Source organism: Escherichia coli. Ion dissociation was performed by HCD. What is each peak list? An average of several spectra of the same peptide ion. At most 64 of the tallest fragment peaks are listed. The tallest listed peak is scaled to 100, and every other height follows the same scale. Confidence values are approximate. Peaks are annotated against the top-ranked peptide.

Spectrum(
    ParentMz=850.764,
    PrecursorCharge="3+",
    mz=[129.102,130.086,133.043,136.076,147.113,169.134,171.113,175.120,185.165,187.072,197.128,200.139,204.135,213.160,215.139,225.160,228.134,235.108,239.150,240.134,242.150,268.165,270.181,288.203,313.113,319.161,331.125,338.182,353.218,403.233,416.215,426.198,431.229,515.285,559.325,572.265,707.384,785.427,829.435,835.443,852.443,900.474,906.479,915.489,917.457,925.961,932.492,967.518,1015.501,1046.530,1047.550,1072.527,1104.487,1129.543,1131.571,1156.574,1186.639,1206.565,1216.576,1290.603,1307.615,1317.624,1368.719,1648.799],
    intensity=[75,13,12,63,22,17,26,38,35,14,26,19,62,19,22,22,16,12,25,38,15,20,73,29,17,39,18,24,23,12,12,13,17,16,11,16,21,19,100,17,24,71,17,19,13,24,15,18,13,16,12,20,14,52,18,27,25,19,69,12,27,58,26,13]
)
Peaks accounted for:
147.11  y1
204.14  y2
319.16  y3
515.29  y5
785.43  y7
932.49  y8
1046.53  y9
1206.57  y10
1307.62  y11
925.96  y16^2
187.07  b2
331.13  b4
572.27  b6
967.52  b10
129.10  y1-18
130.09  y1-17
1290.60  y11-17
917.46  y16-17^2
313.11  b4-18
426.20  b5-18
268.17  int. PVA
431.23  int. PVAY
133.04  immonium C(cam)
136.08  immonium Y
1047.55  y9 M+1
First choice: ADGSLQKPVAYLTC(+57.02)NFNRPVN(+0.98)GK
Match confidence: secure
PTMs: carbamidomethylation on C14 and deamidation on N21; Formula: C111H176N32O35S; Calculated mass: 2549.2697 Da; Explained intensity: 35%; Source protein: Oligopeptidase A (prlC, P27298); Protein positions: 433-455; Protein's organism: Escherichia coli; Order not shown by the fragments: A1-D2, G3-S4, L5-Q6, P8-A10, Y11-L12, N17-R18, P19-V20